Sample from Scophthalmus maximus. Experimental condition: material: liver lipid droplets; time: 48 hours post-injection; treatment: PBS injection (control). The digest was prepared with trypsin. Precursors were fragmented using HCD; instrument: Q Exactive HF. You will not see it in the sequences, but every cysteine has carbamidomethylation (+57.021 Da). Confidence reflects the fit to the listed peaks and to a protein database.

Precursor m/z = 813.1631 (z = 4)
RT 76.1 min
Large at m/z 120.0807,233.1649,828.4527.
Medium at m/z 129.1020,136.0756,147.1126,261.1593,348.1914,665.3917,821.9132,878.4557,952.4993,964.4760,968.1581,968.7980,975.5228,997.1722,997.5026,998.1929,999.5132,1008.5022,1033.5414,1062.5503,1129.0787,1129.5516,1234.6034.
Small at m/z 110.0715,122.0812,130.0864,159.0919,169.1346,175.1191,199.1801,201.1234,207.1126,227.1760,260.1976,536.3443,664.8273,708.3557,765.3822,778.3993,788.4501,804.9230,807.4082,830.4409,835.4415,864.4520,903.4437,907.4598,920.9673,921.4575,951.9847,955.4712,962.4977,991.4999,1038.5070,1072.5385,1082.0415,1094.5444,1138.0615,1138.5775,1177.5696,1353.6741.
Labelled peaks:
y1: 147.1126
y2: 260.1976
y4: 536.3443
y5: 665.3917
y6: 828.4527
y7: 975.5228
y8: 1062.5503
y9: 1177.5696
y10: 1234.6034
y19^2: 1082.0415
y24^2: 1353.6741
y26^3: 968.1581
y27^3: 997.1722
b2: 261.1593
b3: 348.1914
b18^2: 951.9847
b21^2: 1094.5444
b22^2: 1138.0615
b27^3: 997.5026
y1-18: 129.1020
y1-17: 130.0864
b19-18^2: 999.5132
b22-18^2: 1129.0787
b22-17^2: 1129.5516
a2: 233.1649
int(LI-28): 199.1801
int(LS): 201.1234
int(LI): 227.1760
imm(H): 110.0715
imm(F): 120.0807
imm(Y): 136.0756
imm(W): 159.0919
Hits: {"FLSPVSGNWVQHHVSIGGLGDSFYEYLIK": 0.99}
Molecular formula: C153H221N37O42
Precursor error: -1.9 ppm
Backbone bonds with an ion: 14 of 28
Specificity: one end was not made by the enzyme
Order taken from the database: F1-L2, P4-V5, S6-V10, Q11-G18, Y26-L27